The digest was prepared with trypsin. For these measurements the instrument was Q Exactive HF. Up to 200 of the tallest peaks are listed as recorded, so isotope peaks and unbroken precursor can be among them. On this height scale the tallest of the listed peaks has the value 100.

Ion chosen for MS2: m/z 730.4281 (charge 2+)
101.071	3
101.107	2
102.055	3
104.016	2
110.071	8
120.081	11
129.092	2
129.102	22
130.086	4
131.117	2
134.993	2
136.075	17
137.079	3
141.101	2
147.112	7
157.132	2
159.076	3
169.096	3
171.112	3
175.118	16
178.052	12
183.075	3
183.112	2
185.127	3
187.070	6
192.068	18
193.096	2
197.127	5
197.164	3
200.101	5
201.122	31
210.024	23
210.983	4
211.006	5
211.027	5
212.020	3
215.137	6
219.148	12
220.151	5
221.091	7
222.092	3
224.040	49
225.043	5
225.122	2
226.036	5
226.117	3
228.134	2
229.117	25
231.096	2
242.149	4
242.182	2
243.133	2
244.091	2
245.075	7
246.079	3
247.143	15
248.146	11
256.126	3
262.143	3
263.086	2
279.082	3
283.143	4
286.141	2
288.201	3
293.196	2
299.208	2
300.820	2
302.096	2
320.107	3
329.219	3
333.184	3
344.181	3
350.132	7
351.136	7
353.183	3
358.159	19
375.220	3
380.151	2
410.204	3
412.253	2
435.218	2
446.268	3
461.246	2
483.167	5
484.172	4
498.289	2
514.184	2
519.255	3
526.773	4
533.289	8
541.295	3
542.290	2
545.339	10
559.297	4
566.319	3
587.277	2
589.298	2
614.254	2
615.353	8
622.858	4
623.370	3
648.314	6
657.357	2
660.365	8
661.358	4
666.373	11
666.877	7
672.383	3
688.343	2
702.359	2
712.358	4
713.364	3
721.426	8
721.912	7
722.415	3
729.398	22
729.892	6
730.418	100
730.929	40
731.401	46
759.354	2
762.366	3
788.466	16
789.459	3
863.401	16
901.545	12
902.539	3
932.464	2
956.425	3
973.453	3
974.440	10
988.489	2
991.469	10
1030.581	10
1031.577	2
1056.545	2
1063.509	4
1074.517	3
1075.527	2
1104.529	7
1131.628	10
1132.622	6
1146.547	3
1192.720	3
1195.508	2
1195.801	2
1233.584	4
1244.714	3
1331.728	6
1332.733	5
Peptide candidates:
1. KSLTEIKDVLASR (secure, 99%)
Mods: none | Monoisotopic mass: 1458.8406 Da | Error: +0.7 ppm | Explained intensity: 27% | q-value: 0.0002
Fragment matches:
y1: 175.12
y3: 333.18
y4: 446.27
y5: 545.34
y6: 660.37
y7: 788.47
y8: 901.55
y9: 1030.58
y10: 1131.63
y10 2+: 566.32
y11: 1244.71
y11 2+: 622.86
y12: 1331.73
y12 2+: 666.37
b3: 329.22
b5: 559.30
b6: 672.38
b4-H2O: 412.25
b5-H2O: 541.30
a1: 101.11
prec-H2O 2+: 721.43
prec-NH3 2+: 721.91
prec 2+: 730.42
int(LTE): 344.18
Imm-E: 102.06
y12 2+ M+1: 666.88
prec-NH3 2+ M+1: 722.42
y9 M+1: 1031.58
y10 M+1: 1132.62
y12 M+1: 1332.73
Probable co-eluting peptide: DLEIQSQDGTLDK/2 at m/z 731.36, with y1 147.11, b2 229.12, b3 358.16, y3 375.22, y5 533.29, y6 648.31, y8 863.40, y9 991.47, y11 1233.58